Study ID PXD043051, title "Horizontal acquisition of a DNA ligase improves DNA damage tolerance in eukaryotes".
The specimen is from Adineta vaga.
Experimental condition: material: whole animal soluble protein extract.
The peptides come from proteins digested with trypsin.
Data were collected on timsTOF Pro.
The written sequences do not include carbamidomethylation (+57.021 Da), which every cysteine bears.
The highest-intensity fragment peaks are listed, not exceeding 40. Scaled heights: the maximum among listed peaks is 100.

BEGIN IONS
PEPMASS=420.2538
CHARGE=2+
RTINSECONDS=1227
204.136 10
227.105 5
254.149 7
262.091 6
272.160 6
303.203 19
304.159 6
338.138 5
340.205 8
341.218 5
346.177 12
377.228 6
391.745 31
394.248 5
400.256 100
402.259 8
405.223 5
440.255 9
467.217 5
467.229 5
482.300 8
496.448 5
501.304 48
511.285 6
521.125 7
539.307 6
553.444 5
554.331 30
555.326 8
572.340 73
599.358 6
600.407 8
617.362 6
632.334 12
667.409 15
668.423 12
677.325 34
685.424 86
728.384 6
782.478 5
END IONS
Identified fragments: y2 (204.136); internal-PVG (254.149); y3 (303.203); y8 2+ (391.745); y4 (400.256); b5 (440.255); y5 (501.304); y6-H2O (554.331); y6 (572.340); y7-H2O (667.409); y7 (685.424); y8 (782.478)
Peptide matches:
#1 GPLATPVGK - secure, 99%
Mods: none | Mass error: +2.1 ppm | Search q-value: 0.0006